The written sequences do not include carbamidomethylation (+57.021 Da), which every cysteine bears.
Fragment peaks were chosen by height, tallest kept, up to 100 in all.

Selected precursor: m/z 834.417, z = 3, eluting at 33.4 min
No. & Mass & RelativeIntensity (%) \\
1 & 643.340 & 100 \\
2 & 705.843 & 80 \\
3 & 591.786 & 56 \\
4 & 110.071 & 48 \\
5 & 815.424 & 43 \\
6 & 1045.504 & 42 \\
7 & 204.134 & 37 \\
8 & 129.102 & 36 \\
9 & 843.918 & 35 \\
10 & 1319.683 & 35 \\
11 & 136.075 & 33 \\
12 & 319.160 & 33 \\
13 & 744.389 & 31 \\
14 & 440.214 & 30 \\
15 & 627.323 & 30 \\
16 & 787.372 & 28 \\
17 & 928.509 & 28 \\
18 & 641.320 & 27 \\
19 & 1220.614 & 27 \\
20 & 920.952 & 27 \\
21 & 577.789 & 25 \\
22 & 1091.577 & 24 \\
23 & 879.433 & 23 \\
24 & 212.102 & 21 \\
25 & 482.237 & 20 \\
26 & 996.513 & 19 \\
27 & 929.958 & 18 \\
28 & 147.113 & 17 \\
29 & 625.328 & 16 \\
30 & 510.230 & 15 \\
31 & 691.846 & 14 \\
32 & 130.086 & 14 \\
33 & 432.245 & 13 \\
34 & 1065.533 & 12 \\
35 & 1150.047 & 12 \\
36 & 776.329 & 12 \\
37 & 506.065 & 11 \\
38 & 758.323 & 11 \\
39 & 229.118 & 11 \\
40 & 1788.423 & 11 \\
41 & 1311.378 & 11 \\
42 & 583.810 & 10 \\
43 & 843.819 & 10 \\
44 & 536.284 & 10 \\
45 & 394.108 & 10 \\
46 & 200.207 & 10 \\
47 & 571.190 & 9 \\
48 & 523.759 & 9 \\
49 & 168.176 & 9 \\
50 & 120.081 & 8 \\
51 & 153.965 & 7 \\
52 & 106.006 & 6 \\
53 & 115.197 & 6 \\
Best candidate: DKEHHEVGIHVEYLATPNIDGK [high]
Formula: C110H169N31O36 | Calculated mass: 2500.2347 Da | Matched intensity: 81% | Neutral mass: 2500.229 Da | Order taken from the database: D1-H4, H5-E6, V7-I9, P17-N18
Labelled peaks:
y6: 643.340
b12^2: 705.843
b10^2: 591.786
H immonium: 110.071
y8: 815.424
b9: 1045.504
y2: 204.134
y1-18: 129.102
b14^2: 843.918
y12: 1319.683
Y immonium: 136.075
y3: 319.160
y7: 744.389
int PNID: 440.214
b13^2: 787.372
y9: 928.509
b11^2: 641.320
y11: 1220.614
b16-18^2: 920.952
y10: 1091.577
b15^2: 879.433
int PN: 212.102
a4: 482.237
y18^2: 996.513
b16^2: 929.958
y1: 147.113
y6-18: 625.328
b4: 510.230
y1-17: 130.086
y4: 432.245
b6: 776.329
b6-18: 758.323
int EV: 229.118

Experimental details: The material is from Prevotella intermedia ATCC 25611 = DSM 20706. Sample details: strain: ATCC 25611. Cleaved with trypsin. Spectrometer: Orbitrap Fusion Lumos.